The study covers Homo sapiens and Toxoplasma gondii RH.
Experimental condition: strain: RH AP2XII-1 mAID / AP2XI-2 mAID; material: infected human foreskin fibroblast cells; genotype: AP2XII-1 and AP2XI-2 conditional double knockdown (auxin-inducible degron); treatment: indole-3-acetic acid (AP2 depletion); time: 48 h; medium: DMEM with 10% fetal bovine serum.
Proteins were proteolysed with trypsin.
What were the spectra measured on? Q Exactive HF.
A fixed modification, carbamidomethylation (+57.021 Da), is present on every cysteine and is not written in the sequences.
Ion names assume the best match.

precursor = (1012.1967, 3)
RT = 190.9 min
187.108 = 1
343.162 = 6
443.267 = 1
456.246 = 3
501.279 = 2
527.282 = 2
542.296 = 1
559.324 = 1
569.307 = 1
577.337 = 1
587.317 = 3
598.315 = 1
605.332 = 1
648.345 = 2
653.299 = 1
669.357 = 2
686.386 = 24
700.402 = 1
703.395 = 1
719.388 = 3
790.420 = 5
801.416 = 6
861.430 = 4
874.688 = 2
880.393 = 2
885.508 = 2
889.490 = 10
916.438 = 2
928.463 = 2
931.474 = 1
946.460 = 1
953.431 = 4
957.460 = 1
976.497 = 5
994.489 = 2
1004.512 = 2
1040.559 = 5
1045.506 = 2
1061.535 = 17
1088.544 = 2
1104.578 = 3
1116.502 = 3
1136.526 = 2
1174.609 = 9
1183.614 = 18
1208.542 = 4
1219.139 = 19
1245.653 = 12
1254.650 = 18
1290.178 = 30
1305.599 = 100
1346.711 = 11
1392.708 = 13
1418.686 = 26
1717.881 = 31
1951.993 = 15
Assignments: y4 = 501.279, y5 +F = 648.345, y6 +A = 719.388, y7 +A = 790.420, y8 +V = 889.490, y9 +D = 1004.512, y10 +G = 1061.535, y11 +L = 1174.609, y12 +A = 1245.653, y13 +F = 1392.708, y16 +PEV = 1717.881, y18 +PH = 1951.993, y18^2+ = 976.497, y19^2+ +K = 1040.559, y20^2+ +Q = 1104.578, y22^2+ +SA = 1183.614, y23^2+ +A = 1219.139, y24^2+ +A = 1254.650, y25^2+ +A = 1290.178, y26^2+ +I = 1346.711, b3 +DVQ = 343.162, b4 +I = 456.246, b5 +A = 527.282, b6 +A = 598.315, b7 +A = 669.357, b11^2+ = 542.296, a2 = 187.108
Top candidate: DVQIAAASAQKPHPEVFALGDVAAFPQTR - 0.99
Modifications: none; Calculated monoisotopic mass: 3033.5672 Da; Precursor mass error: +0.3 ppm; Share of listed intensity explained: 55%
Probably mixed in: FLGSSILPYEDDPELATR, 2+, precursor 1012.00. Ions: b6 = 605.332, y6 = 686.386, y8 = 916.438, y10 = 1208.542, y11 = 1305.599, y12 = 1418.686